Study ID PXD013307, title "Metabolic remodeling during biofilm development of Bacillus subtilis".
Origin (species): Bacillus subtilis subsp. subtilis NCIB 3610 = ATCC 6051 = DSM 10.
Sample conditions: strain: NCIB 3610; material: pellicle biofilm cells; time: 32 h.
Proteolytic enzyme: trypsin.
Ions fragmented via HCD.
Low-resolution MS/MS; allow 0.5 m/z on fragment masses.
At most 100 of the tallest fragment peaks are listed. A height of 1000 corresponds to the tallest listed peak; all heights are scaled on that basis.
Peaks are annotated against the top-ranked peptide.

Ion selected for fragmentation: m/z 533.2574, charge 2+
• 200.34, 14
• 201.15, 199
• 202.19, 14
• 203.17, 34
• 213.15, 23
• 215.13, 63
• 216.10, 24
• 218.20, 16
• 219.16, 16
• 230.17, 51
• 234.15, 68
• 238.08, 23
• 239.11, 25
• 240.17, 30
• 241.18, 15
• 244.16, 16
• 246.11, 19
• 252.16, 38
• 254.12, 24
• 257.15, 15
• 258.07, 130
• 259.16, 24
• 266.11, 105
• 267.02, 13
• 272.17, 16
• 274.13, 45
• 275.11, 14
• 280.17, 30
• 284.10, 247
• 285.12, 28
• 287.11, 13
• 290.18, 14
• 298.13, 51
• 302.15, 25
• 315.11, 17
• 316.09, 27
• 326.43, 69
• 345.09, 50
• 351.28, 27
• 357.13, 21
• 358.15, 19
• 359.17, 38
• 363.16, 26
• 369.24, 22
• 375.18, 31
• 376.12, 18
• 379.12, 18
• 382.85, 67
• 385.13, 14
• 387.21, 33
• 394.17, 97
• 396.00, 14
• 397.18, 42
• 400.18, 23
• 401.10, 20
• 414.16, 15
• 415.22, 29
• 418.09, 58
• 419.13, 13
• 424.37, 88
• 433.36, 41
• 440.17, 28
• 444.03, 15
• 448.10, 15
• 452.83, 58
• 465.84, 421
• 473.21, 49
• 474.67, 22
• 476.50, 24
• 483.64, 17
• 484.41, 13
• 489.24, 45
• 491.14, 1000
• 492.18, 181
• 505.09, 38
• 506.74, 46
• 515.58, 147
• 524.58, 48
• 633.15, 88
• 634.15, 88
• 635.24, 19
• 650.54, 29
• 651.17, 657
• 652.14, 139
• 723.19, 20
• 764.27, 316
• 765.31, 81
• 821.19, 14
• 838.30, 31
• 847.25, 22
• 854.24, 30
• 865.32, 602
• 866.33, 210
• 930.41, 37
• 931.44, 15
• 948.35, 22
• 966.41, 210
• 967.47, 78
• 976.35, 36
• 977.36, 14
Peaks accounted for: 201.15 -> b2, 234.15 -> y2, 274.13 -> a3, 284.10 -> b3-H2O, 302.15 -> b3, 387.21 -> a4, 394.17 -> y3, 397.18 -> b4-H2O, 415.22 -> b4, 424.37 -> y7-H2O++, 473.21 -> y4-H2O, 491.14 -> y4, 492.18 -> y4 M+1, 633.15 -> y5-H2O, 634.15 -> y5-NH3, 635.24 -> y5-NH3 M+1, 651.17 -> y5, 652.14 -> y5 M+1, 764.27 -> y6, 765.31 -> y6 M+1, 847.25 -> y7-H2O, 865.32 -> y7, 866.33 -> y7 M+1, 948.35 -> y8-H2O, 966.41 -> y8, 967.47 -> y8 M+1
Likeliest peptide: VTTLC(+57.02)PC(+57.02)SK [0.99]
PTMs: carbamidomethylation on C5 and carbamidomethylation on C7
Molecular formula: C43H76N12O15S2
Monoisotopic mass: 1064.4995 Da
Error: +0.7 ppm
Intensity explained: 63%
Protein: GTP cyclohydrolase FolE2 (folE2, P94398)
Protein positions: 179-187
Neutral mass: 1064.500 Da
Residues the ladder does not order: S8-K9